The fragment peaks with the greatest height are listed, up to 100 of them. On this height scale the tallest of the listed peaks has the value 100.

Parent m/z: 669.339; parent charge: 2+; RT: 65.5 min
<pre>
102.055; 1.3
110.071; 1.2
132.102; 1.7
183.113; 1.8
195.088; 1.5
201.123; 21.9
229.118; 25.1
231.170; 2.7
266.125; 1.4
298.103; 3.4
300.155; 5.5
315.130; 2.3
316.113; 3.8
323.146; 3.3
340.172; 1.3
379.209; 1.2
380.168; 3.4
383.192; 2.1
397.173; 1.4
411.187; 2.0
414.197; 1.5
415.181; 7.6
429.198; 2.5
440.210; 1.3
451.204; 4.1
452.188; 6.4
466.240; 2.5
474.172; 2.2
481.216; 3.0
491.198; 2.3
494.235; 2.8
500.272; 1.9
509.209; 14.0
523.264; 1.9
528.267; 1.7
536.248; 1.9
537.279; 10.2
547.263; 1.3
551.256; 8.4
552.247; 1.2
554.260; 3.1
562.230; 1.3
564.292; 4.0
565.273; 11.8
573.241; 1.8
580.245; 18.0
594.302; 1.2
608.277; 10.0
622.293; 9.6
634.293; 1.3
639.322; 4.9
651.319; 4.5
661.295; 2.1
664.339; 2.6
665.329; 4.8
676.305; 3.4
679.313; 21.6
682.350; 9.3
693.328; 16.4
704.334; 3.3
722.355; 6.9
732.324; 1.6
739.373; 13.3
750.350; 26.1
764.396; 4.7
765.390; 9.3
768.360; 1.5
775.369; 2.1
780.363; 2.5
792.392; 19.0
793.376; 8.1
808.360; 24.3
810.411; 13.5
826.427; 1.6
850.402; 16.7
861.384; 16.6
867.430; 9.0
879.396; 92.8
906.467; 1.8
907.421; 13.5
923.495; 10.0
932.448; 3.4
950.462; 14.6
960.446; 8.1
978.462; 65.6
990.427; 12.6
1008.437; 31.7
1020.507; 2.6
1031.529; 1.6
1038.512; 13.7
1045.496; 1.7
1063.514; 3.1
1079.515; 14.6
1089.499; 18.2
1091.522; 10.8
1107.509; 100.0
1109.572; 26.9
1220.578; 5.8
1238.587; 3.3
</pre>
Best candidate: VEADLAGHGQEVL - 0.80; alternatively VEADIAGHGQEVL - 0.20
Observed mass: 1336.663 Da
Fragment matches for the leading candidate: E immonium (102.055), H immonium (110.071), y1 (132.102), internal-GH (195.088), a2 (201.123), b2 (229.118), y2 (231.170), internal-AGH (266.125), internal-EAD-H2O (298.103), b3 (300.155), internal-GQE (315.130), internal-EAD (316.113), internal-HGQ (323.146), internal-LAGH (379.209), internal-GHGQ (380.168), b4-H2O (397.173), internal-GQEV (414.197), b4 (415.181), internal-EADL (429.198), internal-HGQE (452.188), b10-NH3(2+) (481.216), a5 (500.272), b5 (528.267), b11(2+) (554.260), y6-H2O (664.339), y6-NH3 (665.329), y6 (682.350), y7-NH3 (722.355), y7 (739.373), a8 (765.390), b8-H2O (775.369), y8-H2O (792.392), b8 (793.376), y8 (810.411), b9 (850.402), y9-NH3 (906.467), y9 (923.495), a10 (950.462), b10-H2O (960.446), b10 (978.462), y10-H2O (1020.507), y10 (1038.512), a11 (1079.515), b11-H2O (1089.499), b11 (1107.509), y11 (1109.572), y12-H2O (1220.578), y12 (1238.587)

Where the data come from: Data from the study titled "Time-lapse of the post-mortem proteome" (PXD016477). Sample origin: Mus musculus. This study follows the proteome of the mouse mandible (dentary) through post-mortem time to see which cellular pathways persist or change after death. Dentaries from adult male mice kept at 21 °C after death were collected at 1, 3, 6, 24, 96, 168 and 720 h post-mortem, with three or four dentaries per time point, and compared by label-free spectral counting. Experimental condition: strain: CBB6F1; material: mandible (dentary); genotype: wild type; treatment: post-mortem at 21 °C; time: 24 h post-mortem. Enzyme used for proteolysis: trypsin. The measurements were made on Q Exactive.